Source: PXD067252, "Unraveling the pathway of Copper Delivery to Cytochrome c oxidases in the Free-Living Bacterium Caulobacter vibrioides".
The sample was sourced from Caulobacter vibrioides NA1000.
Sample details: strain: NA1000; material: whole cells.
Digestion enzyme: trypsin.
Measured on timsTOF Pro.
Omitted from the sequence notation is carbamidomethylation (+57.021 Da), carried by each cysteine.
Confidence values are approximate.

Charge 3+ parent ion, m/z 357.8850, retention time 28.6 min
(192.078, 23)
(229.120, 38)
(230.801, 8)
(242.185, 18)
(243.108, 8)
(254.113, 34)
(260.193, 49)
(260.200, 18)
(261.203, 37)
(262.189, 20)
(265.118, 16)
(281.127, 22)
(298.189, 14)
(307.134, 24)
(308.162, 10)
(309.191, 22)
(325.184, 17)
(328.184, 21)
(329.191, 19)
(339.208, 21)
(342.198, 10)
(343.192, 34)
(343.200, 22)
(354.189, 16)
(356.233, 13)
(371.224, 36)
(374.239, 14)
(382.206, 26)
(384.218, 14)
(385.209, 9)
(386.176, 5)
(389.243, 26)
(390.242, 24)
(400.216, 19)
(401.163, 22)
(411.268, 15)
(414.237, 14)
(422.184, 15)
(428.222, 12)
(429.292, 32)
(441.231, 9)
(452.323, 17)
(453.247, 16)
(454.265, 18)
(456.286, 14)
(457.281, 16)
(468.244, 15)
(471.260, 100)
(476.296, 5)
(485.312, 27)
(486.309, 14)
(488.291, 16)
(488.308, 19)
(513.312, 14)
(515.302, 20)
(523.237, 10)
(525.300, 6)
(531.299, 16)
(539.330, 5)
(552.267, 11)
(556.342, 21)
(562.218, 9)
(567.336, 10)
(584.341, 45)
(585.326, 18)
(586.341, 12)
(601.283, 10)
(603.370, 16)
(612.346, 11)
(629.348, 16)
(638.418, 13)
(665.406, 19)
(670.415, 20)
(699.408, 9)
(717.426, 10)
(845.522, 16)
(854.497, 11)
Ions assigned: 260.200 [y2]; 389.243 [y3]; 488.308 [y4]; 356.233 [b4]; 471.260 [b5]; 584.341 [b6]; 371.224 [y3-H2O]; 699.408 [y6-NH3]; 339.208 [b4-NH3]; 453.247 [b5-H2O]; 665.406 [b7-H2O]; 454.265 [b9-H2O^2]; 343.200 [int. VKD]; 456.286 [int. VKDI]
Match: AGVKDIVEIK (98%)
Mods: none | Formula: C48H86N12O15 | Mass error: -0.4 ppm | Bond coverage: 5 of 9 | Source protein: Phosphate-binding protein (CCNA_01583, A0A0H3C9T4) | Taxon: Caulobacter vibrioides | Observed mass: 1070.633 Da | Stretches of unproven order: A1-K4, I9-K10